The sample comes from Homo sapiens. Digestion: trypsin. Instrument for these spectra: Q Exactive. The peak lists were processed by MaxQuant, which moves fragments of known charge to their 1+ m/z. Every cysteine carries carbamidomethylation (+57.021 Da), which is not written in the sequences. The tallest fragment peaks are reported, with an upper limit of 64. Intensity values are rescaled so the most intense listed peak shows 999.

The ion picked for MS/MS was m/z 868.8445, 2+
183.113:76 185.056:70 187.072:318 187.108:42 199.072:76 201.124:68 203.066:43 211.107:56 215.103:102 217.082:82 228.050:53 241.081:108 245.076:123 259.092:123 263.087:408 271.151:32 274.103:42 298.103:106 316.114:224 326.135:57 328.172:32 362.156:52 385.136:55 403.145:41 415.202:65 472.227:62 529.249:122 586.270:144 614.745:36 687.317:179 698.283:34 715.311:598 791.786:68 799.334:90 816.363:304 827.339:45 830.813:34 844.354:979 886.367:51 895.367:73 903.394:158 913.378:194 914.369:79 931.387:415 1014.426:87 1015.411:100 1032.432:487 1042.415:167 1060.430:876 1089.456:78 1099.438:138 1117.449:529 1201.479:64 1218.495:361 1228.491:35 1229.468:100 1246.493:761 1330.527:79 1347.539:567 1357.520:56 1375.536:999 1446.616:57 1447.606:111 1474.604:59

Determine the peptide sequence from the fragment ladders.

From precursor m/z 868.8445 and charge 2+, the neutral mass comes to 1735.674 Da.

b ladder, read from the N-terminal end, beginning with a proton (1.007):
b? 271.151: +270.144 = a gap, perhaps N + R
b? 328.172: +57.021 = G
b? 415.202: +87.030 = S
b? 472.227: +57.025 = G
b? 529.249: +57.022 = G
b? 586.270: +57.021 = G
b? 715.311: +129.041 = E
b? 844.354: +129.043 = E
b? 931.387: +87.033 = S
b? 1060.430: +129.043 = E
b? 1117.449: +57.019 = G
b? 1246.493: +129.044 = E
b? 1375.536: +129.043 = E
b? 1474.604: +99.068 = V
End of the b ladder to MH+ - H2O: 244.07 = a gap, perhaps D + E

These singly charged ions give only part of the sequence: [270.144 Da]GSGGGEESEGEEV[244.07 Da].

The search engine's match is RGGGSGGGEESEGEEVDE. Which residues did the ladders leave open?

The gap of 270.144 is RGG, calculated 270.144.
The gap of 244.07 is DE, calculated 244.070.
The peptide's calculated mass is 1735.677 Da.

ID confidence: 99%
Matched peaks: 263.09 [y2], 362.16 [y3], 271.15 [b3], 328.17 [b4], 415.20 [b5], 472.23 [b6], 529.25 [b7], 586.27 [b8], 715.31 [b9], 844.35 [b10], 931.39 [b11], 1060.43 [b12], 1117.45 [b13], 1246.49 [b14], 1375.54 [b15], 1474.60 [b16], 245.08 [y2-H2O], 698.28 [b9-NH3], 913.38 [b11-H2O], 1042.42 [b12-H2O], 1099.44 [b13-H2O], 1228.49 [b14-H2O], 1229.47 [b14-NH3], 614.75 [b14-H2O(2+)], 1357.52 [b15-H2O], 687.32 [a9], 816.36 [a10], 903.39 [a11], 1032.43 [a12], 1089.46 [a13], 1218.50 [a14], 1347.54 [a15], 1446.62 [a16], 187.07 [internal GE], 187.11 [internal VD-CO], 199.07 [internal ES-H2O], 215.10 [internal VD], 217.08 [internal ES], 241.08 [internal EE-H2O], 259.09 [internal EE], 274.10 [internal SEG], 298.10 [internal GEE-H2O], 316.11 [internal GEE], 403.15 [internal GEES]